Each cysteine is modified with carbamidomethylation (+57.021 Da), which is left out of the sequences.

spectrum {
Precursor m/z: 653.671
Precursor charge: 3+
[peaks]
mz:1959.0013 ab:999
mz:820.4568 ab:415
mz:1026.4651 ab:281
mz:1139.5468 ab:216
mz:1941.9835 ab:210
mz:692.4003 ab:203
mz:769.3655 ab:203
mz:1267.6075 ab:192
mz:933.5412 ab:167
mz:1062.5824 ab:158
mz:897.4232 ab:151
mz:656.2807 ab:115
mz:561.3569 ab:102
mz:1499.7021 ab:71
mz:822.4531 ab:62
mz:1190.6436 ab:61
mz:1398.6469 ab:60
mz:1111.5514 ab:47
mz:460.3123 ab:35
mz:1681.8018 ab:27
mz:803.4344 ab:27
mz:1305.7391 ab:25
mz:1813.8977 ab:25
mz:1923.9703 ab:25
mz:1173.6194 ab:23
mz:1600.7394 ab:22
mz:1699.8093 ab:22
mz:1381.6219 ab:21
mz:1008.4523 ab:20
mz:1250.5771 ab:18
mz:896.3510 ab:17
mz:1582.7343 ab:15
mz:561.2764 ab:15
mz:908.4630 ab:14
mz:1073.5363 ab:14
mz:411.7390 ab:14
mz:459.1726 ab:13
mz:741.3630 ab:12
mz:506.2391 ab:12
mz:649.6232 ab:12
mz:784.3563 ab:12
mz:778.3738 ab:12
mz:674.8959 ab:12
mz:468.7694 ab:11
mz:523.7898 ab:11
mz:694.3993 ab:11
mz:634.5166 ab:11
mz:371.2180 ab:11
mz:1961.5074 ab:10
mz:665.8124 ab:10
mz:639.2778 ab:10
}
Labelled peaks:
* 460.3123 = y4
* 561.3569 = y5 +T
* 692.4003 = y6 +M
* 820.4568 = y7 +Q
* 933.5412 = y8 +L
* 1062.5824 = y9 +E
* 1190.6436 = y10 +Q
* 656.2807 = b5
* 769.3655 = b6 +I
* 897.4232 = b7 +Q
* 1026.4651 = b8 +E
* 1139.5468 = b9 +L
* 1267.6075 = b10 +Q
* 1398.6469 = b11 +M
* 1499.7021 = b12 +T
* 1600.7394 = b13 +T
* 1699.8093 = b14 +V
* 803.4344 = y7-17
* 1173.6194 = y10-17
* 1008.4523 = b8-18
* 561.2764 = b9-18^2+
* 1250.5771 = b10-17
* 1381.6219 = b11-17
* 1582.7343 = b13-18
* 1681.8018 = b14-18
* 1111.5514 = a9
* 1959.0013 = precursor
Call: GHCSK(+86.04)IQELQMTTVLK - 90%
Modified residues: hydroxyisobutyrylation on K5; Intensity explained: 86%; Bond coverage: 10 of 15; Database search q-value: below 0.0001; Species: Mus musculus; Measured neutral mass: 1957.991 Da

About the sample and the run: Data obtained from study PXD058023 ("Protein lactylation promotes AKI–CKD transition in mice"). The sample under study is from Mus musculus. Conditions of this sample: material: kidney. The enzyme used for digestion was trypsin. The data come from timsTOF Pro. Note that fragments of known charge are reported as if singly charged.